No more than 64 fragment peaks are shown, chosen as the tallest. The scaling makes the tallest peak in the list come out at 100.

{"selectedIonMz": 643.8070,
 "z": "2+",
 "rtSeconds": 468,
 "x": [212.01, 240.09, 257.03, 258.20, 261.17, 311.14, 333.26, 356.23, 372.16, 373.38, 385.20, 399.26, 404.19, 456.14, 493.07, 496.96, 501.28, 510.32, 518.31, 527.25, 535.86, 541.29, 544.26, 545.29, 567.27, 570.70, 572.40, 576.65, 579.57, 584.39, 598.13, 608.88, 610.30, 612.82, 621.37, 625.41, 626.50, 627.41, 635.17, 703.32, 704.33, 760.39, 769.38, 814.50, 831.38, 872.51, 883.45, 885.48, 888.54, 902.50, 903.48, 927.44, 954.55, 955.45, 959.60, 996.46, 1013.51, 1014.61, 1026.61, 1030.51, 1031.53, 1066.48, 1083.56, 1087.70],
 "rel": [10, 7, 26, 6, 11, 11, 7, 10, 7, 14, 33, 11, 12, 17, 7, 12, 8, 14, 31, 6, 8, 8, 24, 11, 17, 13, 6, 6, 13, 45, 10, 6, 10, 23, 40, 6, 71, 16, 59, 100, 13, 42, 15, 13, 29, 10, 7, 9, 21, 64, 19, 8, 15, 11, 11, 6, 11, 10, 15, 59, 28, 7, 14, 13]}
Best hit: (+57.02)-AQQAQGGANAEGK
ID confidence: 70%
Next best: something unlisted, 30%
Labelled peaks: {"b2-NH3": 240.09, "b2": 257.03, "y3": 333.26, "b3": 385.20, "y4": 404.19, "b4": 456.14, "y5-NH3": 501.28, "y5": 518.31, "b5-NH3": 567.27, "y6-NH3": 572.40, "b5": 584.39, "precursor-H2O++": 635.17, "y8": 703.32, "y8 13C": 704.33, "b8": 769.38, "y9": 831.38, "b9": 883.45, "y10-NH3": 885.48, "y10": 902.50, "y10 13C": 903.48, "b10": 954.55, "b10 13C": 955.45, "y11-NH3": 1013.51, "y11": 1030.51, "y11 13C": 1031.53, "b11-NH3": 1066.48, "b11": 1083.56}

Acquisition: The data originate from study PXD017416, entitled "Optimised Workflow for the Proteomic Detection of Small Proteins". The sample material stems from Bacillus subtilis subsp. subtilis str. 168. Conditions of this sample: strain: 168 trp+; material: cells; extract: trypsin digest; method: LTQ Orbitrap Elite, CID. The digestion used trypsin. Fragmentation was carried out by CID. Fragments were measured at unit resolution, so match them within 0.5 m/z.